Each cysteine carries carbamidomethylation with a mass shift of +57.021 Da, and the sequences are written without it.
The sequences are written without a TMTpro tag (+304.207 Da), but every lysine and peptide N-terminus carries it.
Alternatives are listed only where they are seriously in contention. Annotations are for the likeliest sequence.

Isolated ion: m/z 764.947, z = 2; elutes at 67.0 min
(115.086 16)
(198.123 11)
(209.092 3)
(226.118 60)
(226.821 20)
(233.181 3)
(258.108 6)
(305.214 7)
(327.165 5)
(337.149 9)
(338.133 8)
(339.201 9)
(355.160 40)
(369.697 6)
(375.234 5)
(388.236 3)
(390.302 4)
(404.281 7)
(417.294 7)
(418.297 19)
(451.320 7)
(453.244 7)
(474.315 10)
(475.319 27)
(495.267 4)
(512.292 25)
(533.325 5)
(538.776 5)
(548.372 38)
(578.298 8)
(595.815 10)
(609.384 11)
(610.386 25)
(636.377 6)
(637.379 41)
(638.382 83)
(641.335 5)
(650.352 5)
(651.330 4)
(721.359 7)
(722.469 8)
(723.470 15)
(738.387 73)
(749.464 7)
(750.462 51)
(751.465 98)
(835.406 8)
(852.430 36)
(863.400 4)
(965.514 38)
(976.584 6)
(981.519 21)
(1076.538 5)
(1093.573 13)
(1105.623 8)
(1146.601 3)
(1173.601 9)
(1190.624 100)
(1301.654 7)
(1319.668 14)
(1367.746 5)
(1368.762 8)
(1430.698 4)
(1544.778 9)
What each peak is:
mz,ion
451.320,y1 +K
548.372,y2 +P
404.281,b1 +V
533.325,b2 +E
981.519,b6
305.214,whole tag
Proposed peptide: VEFSVDPK
Confidence: 90%
Mods: only the fixed ones; Monoisotopic mass: 1527.8794 Da; Protein: Endonuclease/exonuclease/phosphatase domain-containing protein (Bd2451, Q6MKE5); Residues whose order the peaks leave open: F3-D6

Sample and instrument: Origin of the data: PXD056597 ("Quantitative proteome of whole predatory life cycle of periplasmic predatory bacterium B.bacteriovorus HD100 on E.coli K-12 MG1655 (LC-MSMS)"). In terms of species, the sample is from Bdellovibrio bacteriovorus HD100. The sample: strain: HD100 and K-12 MG1655; material: cell pellet; genotype: wild type; medium: Ca/HEPES buffer. The peptides come from proteins digested with trypsin. The measurements were made on Orbitrap Fusion Lumos.